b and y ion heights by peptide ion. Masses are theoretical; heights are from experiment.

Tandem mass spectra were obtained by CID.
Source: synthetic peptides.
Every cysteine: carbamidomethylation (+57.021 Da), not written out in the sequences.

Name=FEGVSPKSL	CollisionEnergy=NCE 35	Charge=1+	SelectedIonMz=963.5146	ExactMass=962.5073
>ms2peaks
(277.118,2) "b(2)" | (334.140,2) "b(3)" | (347.229,10) "y(3)" | (444.282,100) "y(4)" | (520.240,11) "b(5)" | (531.314,44) "y(5)" | (617.293,6) "b(6)" | (630.382,5) "y(6)" | (687.404,63) "y(7)" | (745.388,24) "b(7)" |
(816.446,3) "y(8)" | (832.420,54) "b(8)"
//

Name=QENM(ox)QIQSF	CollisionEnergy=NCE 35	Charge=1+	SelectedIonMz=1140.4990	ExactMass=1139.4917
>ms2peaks
(381.177,10) "y(3)" | (519.187,48) "b(4)" | (622.320,10) "y(5)" | (647.245,29) "b(5)" | (760.329,86) "b(6)" | (769.355,14) "y(6)" | (883.398,38) "y(7)" | (888.388,100) "b(7)" | (975.420,76) "b(8)"
//

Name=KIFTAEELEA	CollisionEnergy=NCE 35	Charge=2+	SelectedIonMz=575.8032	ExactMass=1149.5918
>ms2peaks
(219.098,6) "y(2)" | (242.186,3) "b(2)" | (332.182,4) "y(3)" | (389.255,10) "b(3)" | (410.216,2) "b(7)^2" | (461.224,9) "y(4)" | (466.758,12) "b(8)^2" | (490.302,17) "b(4)" | (531.279,100) "b(9)^2" | (561.340,18) "b(5)" |
(590.267,8) "y(5)" | (661.304,4) "y(6)" | (690.382,21) "b(6)" | (762.352,10) "y(7)" | (819.425,21) "b(7)" | (909.420,5) "y(8)" | (932.509,46) "b(8)" | (1061.551,7) "b(9)"
//

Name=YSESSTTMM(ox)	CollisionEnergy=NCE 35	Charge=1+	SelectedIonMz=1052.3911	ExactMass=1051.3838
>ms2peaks
(398.141,21) "y(3)" | (467.177,9) "b(4)" | (499.189,32) "y(4)" | (586.221,26) "y(5)" | (655.257,18) "b(6)" | (673.253,47) "y(6)" | (756.305,41) "b(7)" | (802.296,62) "y(7)" | (887.345,100) "b(8)" | (889.328,18) "y(8)"
//

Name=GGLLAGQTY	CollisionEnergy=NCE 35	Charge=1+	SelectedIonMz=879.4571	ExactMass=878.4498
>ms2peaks
(283.129,2) "y(2)" | (341.218,5) "b(4)" | (411.187,5) "y(3)" | (412.255,19) "b(5)" | (468.209,5) "y(4)" | (469.277,10) "b(6)" | (539.246,16) "y(5)" | (597.336,41) "b(7)" | (652.330,18) "y(6)" | (698.383,100) "b(8)" |
(765.414,5) "y(7)"
//

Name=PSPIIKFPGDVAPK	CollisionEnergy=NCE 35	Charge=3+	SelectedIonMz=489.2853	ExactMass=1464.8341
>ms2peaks
(185.092,7) "b(2)" | (244.166,2) "y(2)" | (315.203,1) "y(3)" | (342.190,9) "y(7)^2" | (392.242,3) "b(7)^2" | (395.229,2) "b(4)" | (414.271,5) "y(4)" | (415.724,7) "y(8)^2" | (469.279,4) "b(9)^2" | (479.771,4) "y(9)^2" |
(508.313,3) "b(5)" | (526.792,2) "b(10)^2" | (529.298,1) "y(5)" | (536.313,7) "y(10)^2" | (576.327,4) "b(11)^2" | (586.320,2) "y(6)" | (592.856,3) "y(11)^2" | (611.845,2) "b(12)^2" | (636.408,2) "b(6)" | (641.382,100) "y(12)^2" |
(660.372,2) "b(13)^2" | (683.372,11) "y(7)" | (684.898,11) "y(13)^2" | (783.476,1) "b(7)" | (830.441,4) "y(8)"
//

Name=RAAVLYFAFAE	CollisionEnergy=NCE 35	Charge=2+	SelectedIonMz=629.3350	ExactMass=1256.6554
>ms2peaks
(219.098,19) "y(2)" | (366.166,15) "y(3)" | (398.251,6) "b(4)" | (411.237,5) "b(7)^2" | (437.203,13) "y(4)" | (446.756,20) "b(8)^2" | (511.335,14) "b(5)" | (520.290,88) "b(9)^2" | (555.808,100) "b(10)^2" | (584.271,23) "y(5)" |
(674.398,26) "b(6)" | (747.335,12) "y(6)" | (821.467,24) "b(7)" | (860.419,6) "y(7)" | (892.504,49) "b(8)" | (1039.572,55) "b(9)" | (1110.609,15) "b(10)"
//

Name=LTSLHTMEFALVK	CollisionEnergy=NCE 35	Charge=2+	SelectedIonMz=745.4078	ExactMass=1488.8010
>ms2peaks
(246.181,6) "y(2)" | (302.171,6) "b(3)" | (359.265,6) "y(3)" | (415.255,3) "b(4)" | (430.302,9) "y(4)" | (538.284,50) "y(9)^2" | (552.314,31) "b(5)" | (566.279,16) "b(10)^2" | (577.371,25) "y(5)" | (594.826,16) "y(10)^2" |
(622.821,9) "b(11)^2" | (638.342,81) "y(11)^2" | (653.362,16) "b(6)" | (672.355,3) "b(12)^2" | (688.866,25) "y(12)^2" | (706.413,19) "y(6)" | (784.402,6) "b(7)" | (837.454,47) "y(7)" | (913.445,16) "b(8)" | (938.502,100) "y(8)" |
(1060.513,12) "b(9)" | (1075.560,88) "y(9)" | (1131.550,31) "b(10)" | (1188.645,19) "y(10)" | (1244.634,31) "b(11)" | (1275.677,16) "y(11)" | (1343.703,22) "b(12)"
//

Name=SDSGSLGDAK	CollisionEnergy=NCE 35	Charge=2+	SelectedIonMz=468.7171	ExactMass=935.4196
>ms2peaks
(147.113,2) "y(1)" | (203.066,37) "b(2)" | (218.150,14) "y(2)" | (290.098,9) "b(3)" | (333.177,5) "y(3)" | (347.120,2) "b(4)" | (367.688,12) "y(8)^2" | (390.198,33) "y(4)" | (425.201,5) "y(9)^2" | (434.152,7) "b(5)" |
(503.282,19) "y(5)" | (547.236,12) "b(6)" | (590.314,16) "y(6)" | (647.336,23) "y(7)" | (719.284,12) "b(8)" | (734.368,100) "y(8)" | (790.321,5) "b(9)"
//

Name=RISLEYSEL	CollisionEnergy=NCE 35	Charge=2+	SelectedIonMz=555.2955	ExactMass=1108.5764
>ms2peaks
(261.145,10) "y(2)" | (270.192,3) "b(2)" | (348.177,22) "y(3)" | (357.224,3) "b(3)" | (381.711,6) "b(6)^2" | (425.227,11) "b(7)^2" | (470.309,13) "b(4)" | (489.748,100) "b(8)^2" | (511.240,33) "y(4)" | (599.351,48) "b(5)" |
(640.282,8) "y(5)" | (753.367,3) "y(6)" | (762.414,68) "b(6)" | (840.399,3) "y(7)" | (849.446,36) "b(7)" | (978.489,89) "b(8)"
//

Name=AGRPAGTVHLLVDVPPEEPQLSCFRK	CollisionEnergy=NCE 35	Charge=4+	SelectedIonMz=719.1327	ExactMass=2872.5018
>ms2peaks
(225.645,2) "y(3)^2" | (227.132,2) "b(5)^2" | (283.156,4) "b(9)^3" | (285.167,2) "b(3)" | (313.501,3) "y(7)^3" | (345.852,1) "y(8)^3" | (355.701,3) "b(8)^2" | (388.866,2) "y(9)^3" | (391.568,2) "b(12)^3" | (405.718,1) "y(6)^2" |
(424.230,40) "b(9)^2" | (429.910,2) "b(13)^3" | (450.282,3) "y(3)" | (453.257,9) "b(5)" | (462.933,1) "b(14)^3" | (464.231,1) "y(11)^3" | (469.747,2) "y(7)^2" | (480.772,36) "b(10)^2" | (495.284,3) "b(15)^3" | (496.582,2) "y(12)^3" |
(510.278,2) "b(6)" | (518.274,25) "y(8)^2" | (527.635,3) "b(16)^3" | (529.605,5) "y(13)^3" | (537.314,51) "b(11)^2" | (567.947,2) "y(14)^3" | (570.649,3) "b(17)^3" | (582.795,5) "y(9)^2" | (586.849,18) "b(12)^2" | (600.970,2) "y(15)^3" |
(610.313,6) "y(4)" | (611.326,5) "b(7)" | (613.664,4) "b(18)^3" | (638.664,10) "y(16)^3" | (644.362,67) "b(13)^2" | (647.316,3) "y(10)^2" | (676.359,7) "y(17)^3" | (688.701,5) "b(20)^3" | (693.896,28) "b(14)^2" | (695.843,13) "y(11)^2" |
(697.345,18) "y(5)" | (710.394,38) "b(8)" | (726.395,2) "b(21)^3" | (742.423,5) "b(15)^2" | (744.369,100) "y(12)^2" | (755.068,2) "y(19)^3" | (788.751,2) "y(20)^3" | (790.949,3) "b(16)^2" | (793.903,37) "y(13)^2" | (807.758,5) "y(21)^3" |
(808.750,3) "b(23)^3" | (810.429,9) "y(6)" | (831.437,3) "y(22)^3" | (847.453,12) "b(9)" | (851.417,46) "y(14)^2" | (855.470,9) "b(17)^2" | (857.772,7) "b(24)^3" | (863.788,7) "y(23)^3" | (900.951,59) "y(15)^2" | (909.806,5) "b(25)^3" |
(915.822,3) "y(24)^3" | (919.992,21) "b(18)^2" | (934.829,3) "y(25)^3" | (938.488,5) "y(7)" | (957.493,58) "y(16)^2" | (960.537,4) "b(10)" | (968.518,4) "b(19)^2" | (1014.035,11) "y(17)^2" | (1032.547,2) "b(20)^2" | (1035.540,15) "y(8)" |
(1073.621,2) "b(11)" | (1082.565,1) "y(18)^2" | (1089.089,2) "b(21)^2" | (1164.583,2) "y(9)" | (1172.690,1) "b(12)" | (1182.623,2) "y(20)^2" | (1287.717,1) "b(13)" | (1386.785,5) "b(14)" | (1390.678,2) "y(11)" | (1487.731,2) "y(12)"
//

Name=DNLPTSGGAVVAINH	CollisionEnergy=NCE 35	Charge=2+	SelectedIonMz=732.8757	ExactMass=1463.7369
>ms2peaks
(230.077,10) "b(2)" | (270.120,4) "y(2)" | (343.161,12) "b(3)" | (383.204,5) "y(3)" | (454.241,23) "y(4)" | (541.262,2) "b(5)" | (553.309,26) "y(5)" | (561.799,100) "y(12)^2" | (618.341,28) "y(13)^2" | (628.294,3) "b(6)" |
(652.378,10) "y(6)" | (675.362,2) "y(14)^2" | (685.315,3) "b(7)" | (723.415,7) "y(7)" | (780.436,7) "y(8)" | (813.374,4) "b(9)" | (837.458,16) "y(9)" | (912.442,9) "b(10)" | (924.490,9) "y(10)" | (1011.511,19) "b(11)" |
(1025.537,4) "y(11)" | (1082.548,6) "b(12)" | (1122.590,77) "y(12)" | (1195.632,8) "b(13)" | (1235.674,1) "y(13)"
//